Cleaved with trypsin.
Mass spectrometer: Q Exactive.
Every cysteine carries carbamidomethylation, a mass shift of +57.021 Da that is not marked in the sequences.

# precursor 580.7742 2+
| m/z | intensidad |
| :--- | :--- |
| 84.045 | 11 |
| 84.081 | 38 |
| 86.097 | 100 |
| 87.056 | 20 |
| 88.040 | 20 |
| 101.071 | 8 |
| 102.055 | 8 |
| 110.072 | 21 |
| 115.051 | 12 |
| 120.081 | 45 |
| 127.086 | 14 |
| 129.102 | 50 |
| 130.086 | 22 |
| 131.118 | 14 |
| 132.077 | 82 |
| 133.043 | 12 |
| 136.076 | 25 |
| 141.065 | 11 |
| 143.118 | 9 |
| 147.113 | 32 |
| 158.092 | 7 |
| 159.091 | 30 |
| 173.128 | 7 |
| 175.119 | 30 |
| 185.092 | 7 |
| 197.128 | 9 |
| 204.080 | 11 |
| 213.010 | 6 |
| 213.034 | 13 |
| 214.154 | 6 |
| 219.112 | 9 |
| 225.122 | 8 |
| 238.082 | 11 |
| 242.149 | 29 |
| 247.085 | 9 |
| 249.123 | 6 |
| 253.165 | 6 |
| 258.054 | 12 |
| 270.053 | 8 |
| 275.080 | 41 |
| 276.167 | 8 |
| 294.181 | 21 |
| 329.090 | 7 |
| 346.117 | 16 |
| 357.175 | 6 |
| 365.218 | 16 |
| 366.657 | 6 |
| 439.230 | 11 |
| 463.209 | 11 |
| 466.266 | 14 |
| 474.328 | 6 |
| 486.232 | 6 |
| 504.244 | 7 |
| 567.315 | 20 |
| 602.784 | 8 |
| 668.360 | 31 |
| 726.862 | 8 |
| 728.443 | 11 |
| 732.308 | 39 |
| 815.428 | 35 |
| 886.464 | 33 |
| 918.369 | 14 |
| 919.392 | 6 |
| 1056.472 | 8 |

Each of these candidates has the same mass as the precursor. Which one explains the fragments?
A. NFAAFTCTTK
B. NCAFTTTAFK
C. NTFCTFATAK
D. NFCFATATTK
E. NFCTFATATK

B, that is, NCAFTTTAFK.

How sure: 99%
Fragment assignments:
147.113 y1
294.181 y2
365.218 y3
466.266 y4
567.315 y5
668.360 y6
815.428 y7
886.464 y8
275.080 b2
346.117 b3
129.102 y1-H2O
130.086 y1-NH3
258.054 b2-NH3
329.090 b3-NH3
87.056 a1
247.085 a2
84.081 imm(K-NH3)
120.081 imm(F)
133.043 imm(C(cam))